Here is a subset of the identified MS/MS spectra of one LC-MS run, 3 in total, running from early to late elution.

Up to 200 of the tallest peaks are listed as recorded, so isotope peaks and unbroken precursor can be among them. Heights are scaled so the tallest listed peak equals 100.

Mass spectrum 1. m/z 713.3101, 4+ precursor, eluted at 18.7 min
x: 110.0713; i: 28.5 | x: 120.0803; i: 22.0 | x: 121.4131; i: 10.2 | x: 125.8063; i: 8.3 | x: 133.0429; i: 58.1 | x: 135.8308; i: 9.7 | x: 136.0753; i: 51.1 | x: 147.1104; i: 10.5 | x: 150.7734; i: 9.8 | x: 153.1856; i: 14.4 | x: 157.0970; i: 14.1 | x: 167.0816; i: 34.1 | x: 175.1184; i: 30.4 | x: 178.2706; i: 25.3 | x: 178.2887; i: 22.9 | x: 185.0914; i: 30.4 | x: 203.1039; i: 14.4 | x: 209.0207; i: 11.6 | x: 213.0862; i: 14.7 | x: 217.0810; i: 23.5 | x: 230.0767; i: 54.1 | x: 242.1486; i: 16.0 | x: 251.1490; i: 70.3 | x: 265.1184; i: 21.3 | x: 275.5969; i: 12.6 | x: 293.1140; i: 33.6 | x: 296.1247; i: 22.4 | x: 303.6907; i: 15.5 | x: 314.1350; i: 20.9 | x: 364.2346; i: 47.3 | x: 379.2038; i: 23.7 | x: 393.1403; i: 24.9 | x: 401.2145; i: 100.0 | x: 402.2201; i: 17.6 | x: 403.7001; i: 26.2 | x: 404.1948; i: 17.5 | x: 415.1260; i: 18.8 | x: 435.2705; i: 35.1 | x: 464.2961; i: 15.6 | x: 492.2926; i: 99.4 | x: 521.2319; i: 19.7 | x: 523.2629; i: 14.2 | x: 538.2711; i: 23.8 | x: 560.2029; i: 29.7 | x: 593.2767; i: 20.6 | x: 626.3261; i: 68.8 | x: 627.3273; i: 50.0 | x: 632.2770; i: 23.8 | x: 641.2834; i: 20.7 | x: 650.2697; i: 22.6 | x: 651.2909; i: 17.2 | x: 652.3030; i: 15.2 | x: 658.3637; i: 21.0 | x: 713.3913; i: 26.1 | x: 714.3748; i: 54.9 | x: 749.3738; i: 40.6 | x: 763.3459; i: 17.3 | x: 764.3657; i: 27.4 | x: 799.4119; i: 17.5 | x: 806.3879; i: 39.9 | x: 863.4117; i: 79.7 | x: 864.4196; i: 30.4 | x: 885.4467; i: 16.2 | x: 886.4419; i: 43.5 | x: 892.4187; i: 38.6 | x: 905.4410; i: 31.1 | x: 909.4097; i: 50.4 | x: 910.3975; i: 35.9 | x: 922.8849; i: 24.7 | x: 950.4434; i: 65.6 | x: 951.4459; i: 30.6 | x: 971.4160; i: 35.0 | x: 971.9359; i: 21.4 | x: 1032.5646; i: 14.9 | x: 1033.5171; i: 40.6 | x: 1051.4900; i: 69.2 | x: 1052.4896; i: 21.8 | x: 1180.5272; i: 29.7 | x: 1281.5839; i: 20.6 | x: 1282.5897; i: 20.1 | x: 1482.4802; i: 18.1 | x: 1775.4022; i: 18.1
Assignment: LHLAGPC(+57.02)C(+57.02)PSEMDTTETSGPGNHPER
Assignment confidence: 0.99
Molecular formula: C115H180N36O43S3
Explained intensity: 54%
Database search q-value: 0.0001
Organism: Homo sapiens
Precursor neutral mass: 2849.211 Da
Stretches of unproven order: L1-H2, P6-C7, S10-T14, P20-N22, P24-E25
Interpreted peaks: 110.0713 = imm. H; 133.0429 = imm. C(cam); 157.0970 = int(PS-CO); 167.0816 = int(PS-H2O); 175.1184 = y1; 185.0914 = int(PS); 203.1039 = int(TT); 217.0810 = int(SE); 242.1486 = int(LAG); 251.1490 = b2; 296.1247 = int(PSE-H2O); 314.1350 = int(PSE); 364.2346 = b3; 401.2145 = y3; 402.2201 = y3+i; 403.7001 = y7(2+); 435.2705 = b4; 464.2961 = a5; 492.2926 = b5; 538.2711 = y4; 560.2029 = int(PSEMD); 632.2770 = int(PGNHPE); 749.3738 = b7; 806.3879 = y7; 863.4117 = y8; 864.4196 = y8+i; 909.4097 = b8; 922.8849 = y17(2+); 950.4434 = y9; 951.4459 = y9+i; 971.4160 = y18(2+); 1051.4900 = y10; 1052.4896 = y10+i; 1180.5272 = y11; 1281.5839 = y12; 1282.5897 = y12+i

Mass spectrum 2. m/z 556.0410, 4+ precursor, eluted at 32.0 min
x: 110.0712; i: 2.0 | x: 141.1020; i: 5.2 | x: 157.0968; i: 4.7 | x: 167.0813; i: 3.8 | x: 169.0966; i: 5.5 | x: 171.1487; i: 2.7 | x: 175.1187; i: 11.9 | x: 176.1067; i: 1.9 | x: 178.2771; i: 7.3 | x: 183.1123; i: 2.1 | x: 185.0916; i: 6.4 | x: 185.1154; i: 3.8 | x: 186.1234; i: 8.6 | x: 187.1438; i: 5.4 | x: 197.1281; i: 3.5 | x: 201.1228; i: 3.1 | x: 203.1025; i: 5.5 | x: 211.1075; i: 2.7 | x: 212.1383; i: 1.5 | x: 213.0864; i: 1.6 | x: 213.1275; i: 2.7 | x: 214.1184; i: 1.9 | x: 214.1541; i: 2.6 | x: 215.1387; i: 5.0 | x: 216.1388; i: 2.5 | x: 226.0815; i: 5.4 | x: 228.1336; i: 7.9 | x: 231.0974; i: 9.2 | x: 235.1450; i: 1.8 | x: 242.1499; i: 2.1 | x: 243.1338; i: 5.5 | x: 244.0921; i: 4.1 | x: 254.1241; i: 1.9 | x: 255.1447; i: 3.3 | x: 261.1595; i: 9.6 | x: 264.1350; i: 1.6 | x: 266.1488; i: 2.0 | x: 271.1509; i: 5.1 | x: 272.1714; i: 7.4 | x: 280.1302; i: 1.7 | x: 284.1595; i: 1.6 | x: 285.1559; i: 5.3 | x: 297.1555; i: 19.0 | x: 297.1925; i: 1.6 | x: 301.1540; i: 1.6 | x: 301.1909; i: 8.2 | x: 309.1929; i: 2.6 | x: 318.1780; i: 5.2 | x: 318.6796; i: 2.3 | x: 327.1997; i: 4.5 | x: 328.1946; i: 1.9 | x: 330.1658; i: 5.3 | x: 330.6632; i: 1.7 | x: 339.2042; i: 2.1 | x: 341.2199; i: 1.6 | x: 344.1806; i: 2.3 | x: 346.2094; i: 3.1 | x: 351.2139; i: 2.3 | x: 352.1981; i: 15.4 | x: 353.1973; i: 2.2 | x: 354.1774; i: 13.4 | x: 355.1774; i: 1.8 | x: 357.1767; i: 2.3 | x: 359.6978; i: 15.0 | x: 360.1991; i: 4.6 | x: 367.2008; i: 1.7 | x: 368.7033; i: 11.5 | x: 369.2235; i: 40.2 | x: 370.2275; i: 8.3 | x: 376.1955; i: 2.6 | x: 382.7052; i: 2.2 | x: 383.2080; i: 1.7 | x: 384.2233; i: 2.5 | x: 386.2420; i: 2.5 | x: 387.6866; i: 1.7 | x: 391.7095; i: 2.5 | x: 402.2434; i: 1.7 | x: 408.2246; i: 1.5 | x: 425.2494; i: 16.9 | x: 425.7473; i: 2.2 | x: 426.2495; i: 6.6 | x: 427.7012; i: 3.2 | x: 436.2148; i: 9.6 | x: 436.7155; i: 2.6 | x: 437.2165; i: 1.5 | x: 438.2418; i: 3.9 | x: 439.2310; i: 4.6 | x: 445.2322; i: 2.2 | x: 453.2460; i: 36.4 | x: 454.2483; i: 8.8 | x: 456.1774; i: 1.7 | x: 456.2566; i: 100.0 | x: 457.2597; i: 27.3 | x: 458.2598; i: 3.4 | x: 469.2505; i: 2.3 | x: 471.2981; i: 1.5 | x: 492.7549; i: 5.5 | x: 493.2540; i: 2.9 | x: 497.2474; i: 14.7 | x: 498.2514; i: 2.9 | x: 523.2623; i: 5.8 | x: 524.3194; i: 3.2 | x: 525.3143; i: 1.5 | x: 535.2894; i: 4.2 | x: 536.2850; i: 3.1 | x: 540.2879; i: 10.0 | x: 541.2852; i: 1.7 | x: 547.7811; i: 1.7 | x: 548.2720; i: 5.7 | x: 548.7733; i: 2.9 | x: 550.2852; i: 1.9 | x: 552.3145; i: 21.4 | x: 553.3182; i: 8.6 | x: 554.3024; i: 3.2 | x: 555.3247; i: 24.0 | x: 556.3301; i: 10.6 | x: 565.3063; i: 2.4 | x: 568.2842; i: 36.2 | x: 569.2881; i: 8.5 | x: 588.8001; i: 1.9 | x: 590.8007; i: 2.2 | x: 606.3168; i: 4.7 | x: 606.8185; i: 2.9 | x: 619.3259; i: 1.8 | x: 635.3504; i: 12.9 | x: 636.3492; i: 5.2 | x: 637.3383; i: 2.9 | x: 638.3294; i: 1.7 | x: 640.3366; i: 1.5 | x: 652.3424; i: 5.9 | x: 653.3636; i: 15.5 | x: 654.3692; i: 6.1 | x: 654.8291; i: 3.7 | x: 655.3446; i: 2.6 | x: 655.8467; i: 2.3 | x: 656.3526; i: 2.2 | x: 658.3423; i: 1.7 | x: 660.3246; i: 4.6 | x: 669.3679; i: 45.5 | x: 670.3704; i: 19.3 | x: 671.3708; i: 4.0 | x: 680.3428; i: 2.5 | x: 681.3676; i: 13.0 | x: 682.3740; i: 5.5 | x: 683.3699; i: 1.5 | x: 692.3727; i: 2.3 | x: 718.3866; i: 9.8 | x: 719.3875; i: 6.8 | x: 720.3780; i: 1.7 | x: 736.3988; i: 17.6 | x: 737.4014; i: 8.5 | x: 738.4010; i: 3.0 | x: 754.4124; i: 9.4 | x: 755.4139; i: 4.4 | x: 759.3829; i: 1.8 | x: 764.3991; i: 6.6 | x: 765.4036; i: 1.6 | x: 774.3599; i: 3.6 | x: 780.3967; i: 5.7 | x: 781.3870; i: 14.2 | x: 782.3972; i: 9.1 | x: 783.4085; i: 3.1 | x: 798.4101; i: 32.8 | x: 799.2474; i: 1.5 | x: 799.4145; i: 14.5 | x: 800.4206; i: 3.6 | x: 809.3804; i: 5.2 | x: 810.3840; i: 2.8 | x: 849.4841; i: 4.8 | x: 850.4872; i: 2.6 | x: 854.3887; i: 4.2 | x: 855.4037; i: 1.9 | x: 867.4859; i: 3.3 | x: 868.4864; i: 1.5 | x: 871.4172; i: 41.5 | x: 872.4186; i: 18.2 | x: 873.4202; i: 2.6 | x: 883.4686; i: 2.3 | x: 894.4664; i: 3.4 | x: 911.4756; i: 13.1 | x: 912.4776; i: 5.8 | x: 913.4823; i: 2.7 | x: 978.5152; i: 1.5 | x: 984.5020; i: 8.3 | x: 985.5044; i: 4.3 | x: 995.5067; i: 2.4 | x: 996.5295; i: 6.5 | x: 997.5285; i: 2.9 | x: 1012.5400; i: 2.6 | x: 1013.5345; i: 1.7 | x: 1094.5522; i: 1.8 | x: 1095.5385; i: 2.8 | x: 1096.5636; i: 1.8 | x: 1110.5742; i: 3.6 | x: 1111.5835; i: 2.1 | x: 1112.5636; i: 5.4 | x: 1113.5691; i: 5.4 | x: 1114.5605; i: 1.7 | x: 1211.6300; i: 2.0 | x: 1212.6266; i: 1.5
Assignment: RNPEAITEVVQLPNHFSNR
Assignment confidence: 0.99
Molecular formula: C96H153N31O30
Explained intensity: 27%
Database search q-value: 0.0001
Organism: Homo sapiens
Precursor neutral mass: 2220.135 Da
Stretches of unproven order: R1-N2, P3-E4, E8-V9, S17-N18
Interpreted peaks: 110.0712 = imm. H; 175.1187 = y1; 254.1241 = b2-NH3; 271.1509 = b2; 330.1658 = int(TEV); 330.6632 = y5(2+); 339.2042 = int(QLP); 341.2199 = int(VQL); 344.1806 = int(ITE); 376.1955 = y3; 382.7052 = b7-H2O(2+); 383.2080 = b7-H2O(2+)+i; 387.6866 = y6(2+); 391.7095 = b7(2+); 427.7012 = y7-NH3(2+); 436.2148 = y7(2+); 436.7155 = y7(2+)+i; 437.2165 = y7(2+)+2i; 453.2460 = int(QLPN); 454.2483 = int(QLPN)+i; 469.2505 = a4; 492.7549 = y8(2+); 493.2540 = y8(2+)+i; 497.2474 = b4; 498.2514 = b4+i; 523.2623 = y4; 540.2879 = a5; 547.7811 = y9-H2O(2+); 548.2720 = y9-NH3(2+); 548.7733 = y9-NH3(2+)+i; 568.2842 = b5; 569.2881 = b5+i; 606.3168 = y10(2+); 606.8185 = y10(2+)+i; 619.3259 = b11(2+); 660.3246 = y5; 681.3676 = b6; 682.3740 = b6+i; 720.3780 = y12(2+); 764.3991 = b7-H2O; 765.4036 = b7-H2O+i; 774.3599 = y6; 854.3887 = y7-NH3; 871.4172 = y7; 872.4186 = y7+i; 873.4202 = y7+2i; 984.5020 = y8; 985.5044 = y8+i; 1094.5522 = y9-H2O; 1095.5385 = y9-NH3; 1112.5636 = y9; 1113.5691 = y9+i; 1211.6300 = y10; 1212.6266 = y10+i

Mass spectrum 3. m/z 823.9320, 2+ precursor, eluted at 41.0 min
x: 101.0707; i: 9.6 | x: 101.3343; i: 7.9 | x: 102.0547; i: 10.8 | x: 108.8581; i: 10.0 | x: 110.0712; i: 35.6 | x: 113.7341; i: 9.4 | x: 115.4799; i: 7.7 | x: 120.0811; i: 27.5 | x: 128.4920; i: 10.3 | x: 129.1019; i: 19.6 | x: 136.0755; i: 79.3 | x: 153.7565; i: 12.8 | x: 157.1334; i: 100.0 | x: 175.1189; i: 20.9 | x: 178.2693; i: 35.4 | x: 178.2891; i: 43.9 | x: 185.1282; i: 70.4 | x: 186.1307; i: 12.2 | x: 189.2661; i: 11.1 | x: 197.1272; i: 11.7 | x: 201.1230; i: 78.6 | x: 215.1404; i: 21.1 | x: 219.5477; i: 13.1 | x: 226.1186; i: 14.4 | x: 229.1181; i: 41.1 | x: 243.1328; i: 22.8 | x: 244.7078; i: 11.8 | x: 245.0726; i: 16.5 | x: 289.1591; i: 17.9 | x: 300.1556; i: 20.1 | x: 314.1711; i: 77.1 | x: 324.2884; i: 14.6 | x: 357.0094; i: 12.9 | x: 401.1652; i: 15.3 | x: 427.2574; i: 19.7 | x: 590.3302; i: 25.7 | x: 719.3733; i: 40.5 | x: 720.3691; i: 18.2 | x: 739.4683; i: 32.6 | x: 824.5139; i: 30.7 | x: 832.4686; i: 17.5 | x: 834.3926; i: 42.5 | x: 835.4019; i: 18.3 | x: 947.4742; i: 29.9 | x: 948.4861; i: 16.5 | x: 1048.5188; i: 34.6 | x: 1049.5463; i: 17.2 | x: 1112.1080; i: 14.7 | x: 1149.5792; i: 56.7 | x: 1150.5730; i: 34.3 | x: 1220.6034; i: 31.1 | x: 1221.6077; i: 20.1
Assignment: AIELATTLDESLTNR
Assignment confidence: 0.99
Molecular formula: C69H119N19O27
Explained intensity: 60%
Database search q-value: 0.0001
Organism: Homo sapiens
Precursor neutral mass: 1645.849 Da
Stretches of unproven order: A1-I2, S11-T13
Interpreted peaks: 102.0547 = imm. E; 157.1334 = a2; 175.1189 = y1; 185.1282 = b2; 186.1307 = b2+i; 197.1272 = int(TL-H2O); 201.1230 = int(SL); 215.1404 = int(TL); 229.1181 = int(LD); 243.1328 = int(IE); 289.1591 = y2; 314.1711 = b3; 427.2574 = b4; 590.3302 = y5; 719.3733 = y6; 834.3926 = y7; 835.4019 = y7+i; 947.4742 = y8; 948.4861 = y8+i; 1048.5188 = y9; 1149.5792 = y10; 1150.5730 = y10+i; 1220.6034 = y11; 1221.6077 = y11+i

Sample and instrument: Sampled organism(s): Homo sapiens. The digestion used trypsin. Acquisition details: instrument Thermo Orbitrap Fusion Lumos Tribrid, fragmentation HCD.